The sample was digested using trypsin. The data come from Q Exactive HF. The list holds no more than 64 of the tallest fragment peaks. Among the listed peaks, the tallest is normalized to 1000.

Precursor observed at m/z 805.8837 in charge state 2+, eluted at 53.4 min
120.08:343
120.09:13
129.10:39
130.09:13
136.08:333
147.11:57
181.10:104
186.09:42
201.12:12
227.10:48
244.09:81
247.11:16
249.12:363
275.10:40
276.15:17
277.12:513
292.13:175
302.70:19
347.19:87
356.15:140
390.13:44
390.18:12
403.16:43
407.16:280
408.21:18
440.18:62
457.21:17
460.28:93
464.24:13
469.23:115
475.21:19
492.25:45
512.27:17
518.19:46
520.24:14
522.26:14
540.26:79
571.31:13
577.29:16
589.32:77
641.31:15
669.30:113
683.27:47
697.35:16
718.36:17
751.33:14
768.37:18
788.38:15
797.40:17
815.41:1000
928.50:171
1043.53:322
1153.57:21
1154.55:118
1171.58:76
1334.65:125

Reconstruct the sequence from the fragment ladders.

Neutral precursor mass: 1609.753 Da, from m/z 805.8837 at charge 2+.

y ions, from the C-terminus, starting at water plus a proton (19.018):
y1 147.11: +128.09 = K
y2 276.15: +129.04 = E
y3 347.19: +71.04 = A
y4 460.28: +113.09 = L/I
y5 589.32: +129.04 = E
y6 718.36: +129.04 = E
y7 815.41: +97.05 = P
y8 928.50: +113.09 = L/I
y9 1043.53: +115.03 = D
y10 1171.58: +128.05 = Q
y11 1334.65: +163.07 = Y
End of the y ladder to MH+: 276.11 = a gap, perhaps E + F

Start at 1.007 (a proton) and follow the b series from the N-terminus:
b2 277.12: +276.11 = a gap, perhaps E + F
b3 440.18: +163.06 = Y
b5 683.27: +243.09 = a gap, perhaps D + Q, or E + N, or G + W

Reading, N- to C-terminus: [gap 276.11]YQDLPEELAEK (unresolved stretches are given as masses). I and L are not distinguished.

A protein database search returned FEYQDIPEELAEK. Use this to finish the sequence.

FE accounts for the 276.11 gap (calc. 276.111).
The whole peptide comes to 1609.751 Da, against 1609.753 measured.

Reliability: 0.99
Fragment annotation: [(120.08, "imm F"), (129.10, "y1-18"), (130.09, "y1-17"), (136.08, "imm Y"), (147.11, "y1"), (227.10, "int. PE"), (244.09, "int. QD"), (249.12, "a2"), (276.15, "y2"), (277.12, "b2"), (292.13, "int. YQ"), (347.19, "y3"), (356.15, "int. PEE"), (407.16, "int. YQD"), (408.21, "y7^2+"), (440.18, "b3"), (460.28, "y4"), (469.23, "int. IPEE"), (520.24, "int. YQDI"), (540.26, "int. PEELA"), (571.31, "y5-18"), (577.29, "y10-18^2+"), (589.32, "y5"), (669.30, "int. PEELAE"), (683.27, "b5"), (718.36, "y6"), (797.40, "y7-18"), (815.41, "y7"), (928.50, "y8"), (1043.53, "y9"), (1153.57, "y10-18"), (1154.55, "y10-17"), (1171.58, "y10"), (1334.65, "y11")]